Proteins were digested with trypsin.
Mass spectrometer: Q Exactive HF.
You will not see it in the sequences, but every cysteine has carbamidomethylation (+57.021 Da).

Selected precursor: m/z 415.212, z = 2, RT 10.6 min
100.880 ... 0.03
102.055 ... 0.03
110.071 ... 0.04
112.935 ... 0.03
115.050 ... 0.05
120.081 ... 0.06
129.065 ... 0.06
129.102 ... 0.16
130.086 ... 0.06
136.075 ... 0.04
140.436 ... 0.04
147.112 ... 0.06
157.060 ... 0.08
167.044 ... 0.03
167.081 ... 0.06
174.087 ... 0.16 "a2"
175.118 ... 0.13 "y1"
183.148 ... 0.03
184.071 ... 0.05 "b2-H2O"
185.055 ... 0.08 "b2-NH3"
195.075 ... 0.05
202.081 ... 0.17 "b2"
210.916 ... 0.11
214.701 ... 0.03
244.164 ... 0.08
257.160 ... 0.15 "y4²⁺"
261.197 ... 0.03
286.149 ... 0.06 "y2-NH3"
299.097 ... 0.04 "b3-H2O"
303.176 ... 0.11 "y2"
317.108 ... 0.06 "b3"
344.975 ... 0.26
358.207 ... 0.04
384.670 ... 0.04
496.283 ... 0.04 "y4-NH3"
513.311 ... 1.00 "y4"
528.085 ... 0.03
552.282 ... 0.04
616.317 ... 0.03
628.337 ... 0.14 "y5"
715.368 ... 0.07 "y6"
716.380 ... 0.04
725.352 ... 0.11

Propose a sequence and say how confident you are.
#1 NSDPIQR (99%)

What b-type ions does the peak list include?
b2 and b3.

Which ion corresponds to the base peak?
Ion y4 is the peak at m/z 513.311: the last 4 residues (PIQR), charge 1+.

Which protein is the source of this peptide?
ATP synthase-coupling factor 6, mitochondrial-like (LOC116295973, A0A6P8HWS3, Actinia tenebrosa), residues 39 to 45.